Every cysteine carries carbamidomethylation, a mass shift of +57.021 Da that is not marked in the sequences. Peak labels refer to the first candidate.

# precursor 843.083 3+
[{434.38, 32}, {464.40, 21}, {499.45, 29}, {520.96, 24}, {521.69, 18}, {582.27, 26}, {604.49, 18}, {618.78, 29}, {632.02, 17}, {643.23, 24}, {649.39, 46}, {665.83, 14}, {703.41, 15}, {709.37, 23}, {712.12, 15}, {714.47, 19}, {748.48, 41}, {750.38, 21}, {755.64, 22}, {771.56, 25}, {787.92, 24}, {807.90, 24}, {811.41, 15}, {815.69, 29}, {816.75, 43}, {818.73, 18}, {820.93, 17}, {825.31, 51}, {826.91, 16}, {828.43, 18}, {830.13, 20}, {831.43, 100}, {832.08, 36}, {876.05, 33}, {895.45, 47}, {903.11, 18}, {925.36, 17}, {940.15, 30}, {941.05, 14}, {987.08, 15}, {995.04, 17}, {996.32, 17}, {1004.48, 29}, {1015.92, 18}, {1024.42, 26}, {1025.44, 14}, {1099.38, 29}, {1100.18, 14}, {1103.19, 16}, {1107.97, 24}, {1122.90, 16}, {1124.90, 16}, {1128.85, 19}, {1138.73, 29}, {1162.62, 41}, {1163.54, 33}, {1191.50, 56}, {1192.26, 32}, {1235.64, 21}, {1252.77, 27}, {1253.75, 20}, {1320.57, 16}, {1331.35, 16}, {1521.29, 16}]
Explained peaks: 434.38 (y4) | 649.39 (y6 +QS) | 748.48 (y7 +V) | 895.45 (y8 +F) | 1024.42 (y9 +E) | 1138.73 (y10 +N) | 1252.77 (y11 +N) | 1107.97 (y19^2) | 755.64 (b7) | 1162.62 (b10 +PYF) | 816.75 (b14^2) | 940.15 (b16^2 +FV) | 1004.48 (b17^2 +Q) | 1191.50 (b21^2) | 995.04 (y17^2 or b17-H2O^2) | 1025.44 (y9 M+1) | 1163.54 (b10 M+1) | 1253.75 (y11 M+1)
Assignment: IAKPEDTPYFINNEFVQSTADK
Probability correct: 0.99
Next best: none in contention
Modifications: none
Elemental formula: C114H171N27O38
Monoisotopic mass: 2526.2278 Da
Bonds covered: 12 of 21
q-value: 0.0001
Neutral mass: 2526.227 Da

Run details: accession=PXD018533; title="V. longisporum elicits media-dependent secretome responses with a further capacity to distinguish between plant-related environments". Taxon: Verticillium longisporum. Sample conditions: strain: Vl43; material: culture supernatant (exoproteome); medium: simulated xylem medium; time: 4 days in test medium after 4 days pre-culture. Enzymatic digestion was performed using trypsin. Instrument: LTQ Orbitrap Velos, CID. Low-resolution MS/MS; allow 0.5 m/z on fragment masses.